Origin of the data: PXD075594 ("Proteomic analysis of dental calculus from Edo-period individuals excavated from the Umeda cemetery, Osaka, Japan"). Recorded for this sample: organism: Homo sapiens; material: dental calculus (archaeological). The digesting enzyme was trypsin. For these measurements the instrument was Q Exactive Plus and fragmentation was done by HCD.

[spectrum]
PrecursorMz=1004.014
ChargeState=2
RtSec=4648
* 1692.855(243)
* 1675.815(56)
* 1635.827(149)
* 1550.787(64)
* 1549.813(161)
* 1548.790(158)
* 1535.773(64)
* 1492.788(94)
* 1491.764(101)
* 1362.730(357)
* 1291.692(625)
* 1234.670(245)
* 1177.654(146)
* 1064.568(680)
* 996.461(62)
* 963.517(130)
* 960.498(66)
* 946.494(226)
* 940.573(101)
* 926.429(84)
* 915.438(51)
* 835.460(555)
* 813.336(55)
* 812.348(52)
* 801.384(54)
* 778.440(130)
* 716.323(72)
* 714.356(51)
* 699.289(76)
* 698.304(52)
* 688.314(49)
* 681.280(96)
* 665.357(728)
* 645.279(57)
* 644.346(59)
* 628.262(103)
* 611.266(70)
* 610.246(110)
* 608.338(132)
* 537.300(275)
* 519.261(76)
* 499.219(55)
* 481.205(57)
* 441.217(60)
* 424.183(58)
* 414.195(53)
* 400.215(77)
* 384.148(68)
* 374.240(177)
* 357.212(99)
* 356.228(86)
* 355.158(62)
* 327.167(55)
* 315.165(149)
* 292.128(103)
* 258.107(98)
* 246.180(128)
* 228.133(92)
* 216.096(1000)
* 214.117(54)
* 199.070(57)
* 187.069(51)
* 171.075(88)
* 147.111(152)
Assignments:
ion	m/z
y1+	147.111
y2+	246.180
y3+	374.240
y4+	537.300
y5+	608.338
y6+	665.357
y7+	778.440
y8+	835.460
y9+	963.517
y10+	1064.568
y11+	1177.654
y12+	1234.670
y13+	1291.692
y14+	1362.730
y15+	1491.764
y16+	1548.790
y17+	1635.827
y18+	1692.855
b2+	216.096
b3+	315.165
b7+	645.279
b8+	716.323
y3-H2O+	356.228
y3-NH3+	357.212
y9-NH3+	946.494
y18-NH3+	1675.815
b2-NH3+	199.070
b4-NH3+	355.158
b8-H2O+	698.304
b8-NH3+	699.289
b10-H2O+	812.348
b10-NH3+	813.336
int GE	187.069
int NV	214.117
int QV	228.133
int GEA	258.107
int YQ	292.128
int GITQ	400.215
Candidates:
1. TNVGSGEAGGITQGIGAYQVK (almost certain, 99%)
Mods: none; Matched intensity: 80%; Bonds covered: 19 of 20